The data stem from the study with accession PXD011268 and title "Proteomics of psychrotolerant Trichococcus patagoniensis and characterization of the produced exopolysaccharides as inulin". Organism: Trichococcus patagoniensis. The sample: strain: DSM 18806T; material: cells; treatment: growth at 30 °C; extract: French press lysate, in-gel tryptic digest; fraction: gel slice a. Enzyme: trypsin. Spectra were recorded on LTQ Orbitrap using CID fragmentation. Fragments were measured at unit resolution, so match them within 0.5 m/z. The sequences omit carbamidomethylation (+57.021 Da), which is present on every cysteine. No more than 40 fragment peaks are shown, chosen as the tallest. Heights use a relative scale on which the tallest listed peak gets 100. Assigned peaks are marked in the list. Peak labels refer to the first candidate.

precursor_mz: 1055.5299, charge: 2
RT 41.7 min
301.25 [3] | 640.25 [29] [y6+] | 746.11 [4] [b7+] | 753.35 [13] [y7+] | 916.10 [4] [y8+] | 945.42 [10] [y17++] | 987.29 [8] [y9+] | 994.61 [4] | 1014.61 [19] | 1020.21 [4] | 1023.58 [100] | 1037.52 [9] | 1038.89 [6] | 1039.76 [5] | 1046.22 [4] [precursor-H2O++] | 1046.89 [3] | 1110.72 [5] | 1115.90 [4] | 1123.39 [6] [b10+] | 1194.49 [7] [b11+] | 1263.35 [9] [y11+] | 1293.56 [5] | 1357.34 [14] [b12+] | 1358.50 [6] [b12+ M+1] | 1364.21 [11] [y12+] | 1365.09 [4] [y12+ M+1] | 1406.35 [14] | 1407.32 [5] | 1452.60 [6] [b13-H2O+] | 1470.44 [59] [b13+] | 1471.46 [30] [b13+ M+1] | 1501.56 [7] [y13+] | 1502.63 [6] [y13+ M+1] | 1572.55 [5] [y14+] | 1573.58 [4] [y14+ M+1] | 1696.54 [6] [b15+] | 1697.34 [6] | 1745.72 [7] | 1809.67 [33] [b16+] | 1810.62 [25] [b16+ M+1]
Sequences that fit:
1. GYGIM[+15.9949]AHTFEAYLPELPGK 0.99
Mods: oxidation on M5
Calculated mass: 2109.0241 Da
Precursor mass error: +10.0 ppm
Cleavages seen: 11 of 18
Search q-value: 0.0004
Protein match: Large ribosomal subunit assembly factor BipA (bipA, A0A2T5IRC9)
Location: 465-483
Neutral mass: 2109.045 Da
Stretches of unproven order: G1-Y2, G3-M5, F9-E10, P14-E15, P17-K19